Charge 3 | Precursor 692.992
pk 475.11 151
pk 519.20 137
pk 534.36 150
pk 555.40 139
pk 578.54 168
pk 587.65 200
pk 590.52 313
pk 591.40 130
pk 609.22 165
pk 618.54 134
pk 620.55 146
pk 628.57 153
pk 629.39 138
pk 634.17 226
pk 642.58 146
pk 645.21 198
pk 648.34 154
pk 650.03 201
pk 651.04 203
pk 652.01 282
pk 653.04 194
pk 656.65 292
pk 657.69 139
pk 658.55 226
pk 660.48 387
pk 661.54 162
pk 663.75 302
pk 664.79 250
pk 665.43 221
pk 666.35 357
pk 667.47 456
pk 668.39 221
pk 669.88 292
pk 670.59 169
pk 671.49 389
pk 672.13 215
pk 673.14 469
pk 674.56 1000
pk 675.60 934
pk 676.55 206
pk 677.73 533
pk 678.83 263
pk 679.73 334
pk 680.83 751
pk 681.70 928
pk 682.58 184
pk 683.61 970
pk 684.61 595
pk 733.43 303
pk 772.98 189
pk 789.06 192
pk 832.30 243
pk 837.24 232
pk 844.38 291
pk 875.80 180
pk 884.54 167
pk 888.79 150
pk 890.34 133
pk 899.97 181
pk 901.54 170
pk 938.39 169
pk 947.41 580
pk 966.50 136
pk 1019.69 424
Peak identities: 618.54 = y11^2+ | 673.14 = b13^2+ | 733.43 = y6 | 772.98 = b15^2+ | 901.54 = b17^2+ | 947.41 = y17^2+
Best candidate: ALDDGKEIDGDSQSLQEEK, probability 95%
Modifications: none | Chemical formula: C84H137N23O38 | Explained intensity: 10% | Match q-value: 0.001 | Measured neutral mass: 2075.954 Da | Order not fixed by the main ion series: A1-L2, D3-I8, D9-Q13, S14-L15, Q16-E17, E18-K19

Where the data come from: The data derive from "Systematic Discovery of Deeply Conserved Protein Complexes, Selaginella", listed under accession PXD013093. Organism: Selaginella moellendorffii. Digestion protease: trypsin. Acquisition instrument: Orbitrap Fusion Lumos. Fragment tolerance: 0.5 m/z.